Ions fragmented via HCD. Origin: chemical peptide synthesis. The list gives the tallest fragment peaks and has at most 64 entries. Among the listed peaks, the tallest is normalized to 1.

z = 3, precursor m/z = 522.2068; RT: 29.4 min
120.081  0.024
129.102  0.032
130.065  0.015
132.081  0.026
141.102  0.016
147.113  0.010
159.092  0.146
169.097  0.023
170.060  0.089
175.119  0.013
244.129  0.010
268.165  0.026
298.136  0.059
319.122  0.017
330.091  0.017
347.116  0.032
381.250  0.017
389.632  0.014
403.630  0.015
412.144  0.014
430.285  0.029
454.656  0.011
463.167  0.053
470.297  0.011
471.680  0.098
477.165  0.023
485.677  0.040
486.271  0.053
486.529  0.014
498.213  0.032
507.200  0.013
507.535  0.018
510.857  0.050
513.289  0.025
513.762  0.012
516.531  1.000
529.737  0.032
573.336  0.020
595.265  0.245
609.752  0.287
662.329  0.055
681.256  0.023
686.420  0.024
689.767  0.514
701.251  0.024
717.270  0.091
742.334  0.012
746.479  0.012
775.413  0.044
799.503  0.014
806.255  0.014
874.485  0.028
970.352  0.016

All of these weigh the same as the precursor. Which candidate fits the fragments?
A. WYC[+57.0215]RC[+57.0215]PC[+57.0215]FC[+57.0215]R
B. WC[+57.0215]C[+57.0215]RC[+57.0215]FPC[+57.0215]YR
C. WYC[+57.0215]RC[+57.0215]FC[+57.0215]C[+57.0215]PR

The answer is WC[+57.0215]C[+57.0215]RC[+57.0215]FPC[+57.0215]YR, option B. For the b and y ions, the match counts are 2 for A, 12 for B and 2 for C.

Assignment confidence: 99%
Fragment assignments:
175.119: y1
498.213: y3
595.265: y4
298.136: y4++
742.334: y5
529.737: y7++
609.752: y8++
689.767: y9++
347.116: b2
412.144: b5++
970.352: b6
485.677: b6++
681.256: y9-NH3++
806.255: b5-NH3
403.630: b5-NH3++
477.165: b6-NH3++
319.122: a2
516.531: precursor-NH3+++
120.081: F immonium
159.092: W immonium